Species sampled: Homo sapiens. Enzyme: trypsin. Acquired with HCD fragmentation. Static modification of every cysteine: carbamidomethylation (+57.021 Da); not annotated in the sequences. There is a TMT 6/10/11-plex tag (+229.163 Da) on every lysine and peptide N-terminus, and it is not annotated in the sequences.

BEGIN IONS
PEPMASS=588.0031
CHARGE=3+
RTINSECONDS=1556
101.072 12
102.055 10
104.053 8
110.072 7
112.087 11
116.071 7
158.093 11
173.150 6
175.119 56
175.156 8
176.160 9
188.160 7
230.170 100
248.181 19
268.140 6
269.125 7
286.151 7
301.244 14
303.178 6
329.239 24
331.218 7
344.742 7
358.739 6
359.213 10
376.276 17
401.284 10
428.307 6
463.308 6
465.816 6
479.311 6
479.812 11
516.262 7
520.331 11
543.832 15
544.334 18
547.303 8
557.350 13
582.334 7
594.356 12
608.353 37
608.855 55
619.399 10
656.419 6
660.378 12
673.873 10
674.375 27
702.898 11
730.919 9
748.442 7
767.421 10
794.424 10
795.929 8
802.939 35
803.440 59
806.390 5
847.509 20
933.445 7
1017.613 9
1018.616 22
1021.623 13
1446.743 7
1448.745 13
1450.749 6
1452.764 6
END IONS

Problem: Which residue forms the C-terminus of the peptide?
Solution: Arginine [R].

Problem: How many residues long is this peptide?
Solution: It has 10 residues.

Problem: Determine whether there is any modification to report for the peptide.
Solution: No modifications to list.

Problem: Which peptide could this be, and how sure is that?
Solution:
  EKLQEEMLQR (0.99)

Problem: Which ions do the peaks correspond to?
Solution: 175.12: y1 +R, 303.18: y2 +Q, 547.30: y4 +ML, 933.45: y7 +QEE, 359.21: b1 +E, 358.74: b2^2+ +K, 479.31: b4^2+ +LQ, 543.83: b5^2+ +E, 608.35: b6^2+ +E, 673.87: b7^2+ +M, 158.09: y1-17, 286.15: y2-17, 331.22: a1, 101.07: imm Q, 102.06: imm E, 104.05: imm M, 112.09: imm R-17, 230.17: tag ion, 544.33: b5^2+ iso1, 608.86: b6^2+ iso1
Probable co-eluting peptide: VVEVGSK [z=2] - 376.28: y1, 428.31: b2, 463.31: y2, 520.33: y3, 557.35: b3, 619.40: y4, 656.42: b4, 748.44: y5, 847.51: y6